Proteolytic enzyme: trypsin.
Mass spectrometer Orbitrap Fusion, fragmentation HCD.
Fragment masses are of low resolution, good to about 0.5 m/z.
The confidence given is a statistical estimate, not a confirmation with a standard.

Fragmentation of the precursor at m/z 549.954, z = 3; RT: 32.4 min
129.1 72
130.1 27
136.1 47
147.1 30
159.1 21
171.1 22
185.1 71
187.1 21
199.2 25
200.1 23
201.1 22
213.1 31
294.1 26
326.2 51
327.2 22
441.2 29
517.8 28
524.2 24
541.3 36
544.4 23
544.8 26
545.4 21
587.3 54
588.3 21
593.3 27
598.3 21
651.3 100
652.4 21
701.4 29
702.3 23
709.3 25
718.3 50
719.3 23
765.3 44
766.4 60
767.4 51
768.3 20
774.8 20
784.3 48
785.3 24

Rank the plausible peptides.
QKELEGVVNPIM(ox)M(ox)K (confident, 99%)

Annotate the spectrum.
129.1 → y1-H2O or b2²⁺
147.1 → y1
294.1 → y2
326.2 → y5²⁺
441.2 → y3
651.3 → y5
652.4 → y5+i
765.3 → y6
766.4 → b7-H2O
784.3 → b7
785.3 → b7+i

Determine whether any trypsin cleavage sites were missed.
1 skipped, after K2.

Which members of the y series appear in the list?
y1, y2, y3, y5 and y6.